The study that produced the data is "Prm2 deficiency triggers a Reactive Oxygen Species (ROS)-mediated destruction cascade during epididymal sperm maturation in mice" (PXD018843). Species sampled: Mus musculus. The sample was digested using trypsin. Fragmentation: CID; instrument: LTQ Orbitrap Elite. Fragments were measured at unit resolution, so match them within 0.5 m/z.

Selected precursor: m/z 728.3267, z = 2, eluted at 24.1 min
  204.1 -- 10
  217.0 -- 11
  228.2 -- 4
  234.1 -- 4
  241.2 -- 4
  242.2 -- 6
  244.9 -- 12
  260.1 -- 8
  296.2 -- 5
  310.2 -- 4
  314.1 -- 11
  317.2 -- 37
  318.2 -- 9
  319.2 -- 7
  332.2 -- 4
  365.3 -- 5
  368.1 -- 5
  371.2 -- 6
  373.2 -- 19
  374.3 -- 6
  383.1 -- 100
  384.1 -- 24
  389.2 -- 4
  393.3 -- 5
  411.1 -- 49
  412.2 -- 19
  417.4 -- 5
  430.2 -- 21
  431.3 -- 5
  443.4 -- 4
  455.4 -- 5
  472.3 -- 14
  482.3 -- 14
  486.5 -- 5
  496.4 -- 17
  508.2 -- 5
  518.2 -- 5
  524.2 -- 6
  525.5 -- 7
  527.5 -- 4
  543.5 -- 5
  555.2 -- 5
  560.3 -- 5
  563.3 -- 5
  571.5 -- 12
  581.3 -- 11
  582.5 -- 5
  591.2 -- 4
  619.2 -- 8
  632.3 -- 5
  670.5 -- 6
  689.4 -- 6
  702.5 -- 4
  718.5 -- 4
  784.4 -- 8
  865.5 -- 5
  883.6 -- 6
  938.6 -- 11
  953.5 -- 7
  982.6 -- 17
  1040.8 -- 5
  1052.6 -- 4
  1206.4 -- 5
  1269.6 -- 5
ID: SVSEDGYVHYGDK
Confidence in the match: medium, 70%
Precursor neutral mass: 1454.639 Da
Annotated peaks:
y4 482.3
b5 518.2
y9(2+) 527.5
y5 619.2
y6 718.5
y8 938.6
y11 1269.6